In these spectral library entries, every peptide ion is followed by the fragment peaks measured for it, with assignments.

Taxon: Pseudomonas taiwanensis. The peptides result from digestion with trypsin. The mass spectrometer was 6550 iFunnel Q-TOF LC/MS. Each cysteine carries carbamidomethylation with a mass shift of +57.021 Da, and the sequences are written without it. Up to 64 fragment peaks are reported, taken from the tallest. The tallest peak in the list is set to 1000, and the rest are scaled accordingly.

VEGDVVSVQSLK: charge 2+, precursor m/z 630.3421
70.065=74
72.080=1000 = Imm-V
86.096=243 = Imm-L/I
87.054=96
101.072=71 = Imm-Q
137.065=99
147.113=95 = y1+
183.097=172
185.128=172
186.106=218
201.123=585 = a2+
204.135=69
229.118=626 = b2+
244.090=87
258.159=68
263.139=912
268.204=92
272.122=124 = GDV internal
297.198=76
299.172=440
300.171=82
317.216=116
319.139=71
325.187=82
334.176=306
342.214=172
343.163=132
347.228=150 = y3+
370.207=585
373.169=110 = a4+
397.211=81
401.165=130 = b4+
414.243=188
417.287=137
421.249=77
422.714=70
427.679=93
442.229=75
472.233=94
473.247=81
500.235=185 = b5+
548.764=87
560.313=81
584.628=81
595.900=160
624.958=78
632.333=453
633.329=289
633.974=84
634.361=100
661.391=344 = y6+
723.356=69
730.456=89
760.458=169 = y7+
775.634=81
801.460=67
802.871=69
817.478=344
859.522=127 = y8+
861.521=82
917.550=76
1030.583=76
1031.577=296 = y10+
1160.613=94 = y11+
Estimated probability: 0.99

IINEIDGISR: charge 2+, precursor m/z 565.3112
86.096=1000 = Imm-L/I
88.039=21 = Imm-D
98.022=25
102.054=26 = Imm-E
110.071=68
112.085=41
136.078=33
159.091=48
185.091=17
199.178=775 = a2+
216.097=31 = NE-CO internal
227.177=454 = b2+
228.167=145
244.091=73 = NE internal
251.148=24
261.118=27
262.150=80 = y2+
319.175=24
329.184=27
340.144=17
341.216=87 = b3+
345.154=17
357.176=34 = INE internal
381.208=20
432.254=220 = y4+
434.230=26
452.230=46 = y8++
452.728=76
469.694=19
470.259=102 = b4+
478.918=20
482.256=21
490.732=35
508.767=92 = y9++
514.266=33
519.723=28
524.769=19
538.330=30
547.293=211
548.283=95
550.294=22
566.950=24
567.333=92
568.311=98
569.261=30
576.284=21
584.341=22
595.288=42
603.299=22
615.391=20
660.367=117 = y6+
710.323=17
730.390=19
730.859=25
734.851=19
761.435=33
789.405=69 = y7+
801.402=22
823.452=18
887.413=25
903.451=469 = y8+
914.422=30
1016.535=45 = y9+
1027.501=24
Estimated probability: 0.99

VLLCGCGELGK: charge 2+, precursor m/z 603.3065
72.080=301 = Imm-V
84.080=463 = Imm-K-NH3
86.097=861 = Imm-L/I
101.070=163
120.079=135
127.087=1000
128.087=136
129.101=182
130.086=155 = y1-NH3+
131.118=123
136.076=150
147.113=224 = y1+
157.134=216
185.154=867
186.145=208
195.149=134 = b2-H2O+
199.180=107
201.122=131
204.135=152 = y2+
206.092=136
213.160=729 = b2+
240.172=544
246.126=265
268.165=259
274.120=135
276.169=119
373.192=102
374.132=108
391.233=189
405.233=113
409.238=107
437.828=151
441.687=114
463.716=196
469.244=123
477.767=140
481.756=152
484.743=145
486.285=109
495.247=114
497.231=792 = y9++
503.279=202 = y5+
512.246=123
542.219=137
560.283=107
571.826=116
580.341=205
594.821=182
597.810=118
605.305=455
606.335=308
662.357=116
704.320=121
720.339=289 = y7+
750.864=103
791.434=111
809.459=156
880.367=488 = y8+
882.375=186
920.491=113
937.552=431
938.511=107
993.447=413 = y9+
1050.599=127
Estimated probability: 0.90